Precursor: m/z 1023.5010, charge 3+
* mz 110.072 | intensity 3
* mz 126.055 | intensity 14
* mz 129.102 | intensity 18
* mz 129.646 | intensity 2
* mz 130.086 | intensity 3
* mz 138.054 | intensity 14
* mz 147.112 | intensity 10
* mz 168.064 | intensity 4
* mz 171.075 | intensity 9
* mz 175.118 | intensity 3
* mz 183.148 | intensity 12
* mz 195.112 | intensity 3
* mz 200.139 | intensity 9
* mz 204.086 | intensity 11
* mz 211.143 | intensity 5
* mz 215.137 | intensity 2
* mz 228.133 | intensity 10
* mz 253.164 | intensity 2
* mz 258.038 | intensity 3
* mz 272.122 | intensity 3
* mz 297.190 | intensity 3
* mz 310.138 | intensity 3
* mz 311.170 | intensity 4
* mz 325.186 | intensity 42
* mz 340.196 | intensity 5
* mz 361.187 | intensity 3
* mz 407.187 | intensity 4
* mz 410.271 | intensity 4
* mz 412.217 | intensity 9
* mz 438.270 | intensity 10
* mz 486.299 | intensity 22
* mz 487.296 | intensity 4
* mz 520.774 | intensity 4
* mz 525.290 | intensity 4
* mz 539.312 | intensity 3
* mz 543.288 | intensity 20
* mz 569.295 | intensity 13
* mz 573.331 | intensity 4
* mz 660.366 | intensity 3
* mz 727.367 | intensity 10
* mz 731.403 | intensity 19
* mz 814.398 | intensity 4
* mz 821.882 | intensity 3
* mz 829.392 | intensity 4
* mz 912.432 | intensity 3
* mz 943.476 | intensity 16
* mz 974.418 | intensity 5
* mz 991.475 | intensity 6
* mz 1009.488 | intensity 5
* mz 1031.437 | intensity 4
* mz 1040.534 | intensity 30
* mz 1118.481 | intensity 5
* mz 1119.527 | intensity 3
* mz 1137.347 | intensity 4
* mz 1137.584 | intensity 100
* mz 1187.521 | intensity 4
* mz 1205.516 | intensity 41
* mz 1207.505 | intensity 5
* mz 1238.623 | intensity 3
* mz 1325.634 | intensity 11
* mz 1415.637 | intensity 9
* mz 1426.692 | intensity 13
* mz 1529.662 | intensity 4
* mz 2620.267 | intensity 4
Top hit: [Acetyl]-IRGSSPSSC[Carbamidomethyl]GSSPLNITSTPPPDASSPGGKK (65%)
Neutral mass: 3067.481 Da
Ions assigned:
y1-H2O+ 129.102
y1-NH3+ 130.086
y1+ 147.112
internal-PL-CO 183.148
internal-PP 195.112
internal-LN-CO 200.139
internal-PL 211.143
internal-IT 215.137
internal-LN 228.133
internal-SSP 272.122
internal-PPD 310.138
internal-PLN 325.186
internal-PGGK 340.196
internal-PPPD 407.187
internal-SPLN 412.217
internal-PLNI 438.270
y5+ 486.299
y11++ 520.774
internal-PLNIT 539.312
b5+ 543.288
y12++ 569.295
y6+ 573.331
y7+ 660.366
b7+ 727.367
y8+ 731.403
b8+ 814.398
b16++ 821.882
y9-NH3+ 829.392
y10+ 943.476
b9+ 974.418
b10+ 1031.437
y11+ 1040.534
b11+ 1118.481
y23-NH3++ 1119.527
y12+ 1137.584
b12-H2O+ 1187.521
b12+ 1205.516
y13+ 1238.623
y14+ 1325.634
b14+ 1415.637
y15+ 1426.692
b15+ 1529.662

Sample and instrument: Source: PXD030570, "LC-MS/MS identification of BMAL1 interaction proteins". This sample is of Homo sapiens origin. Protein digestion was performed with trypsin. Spectra from Q Exactive, fragmentation method HCD.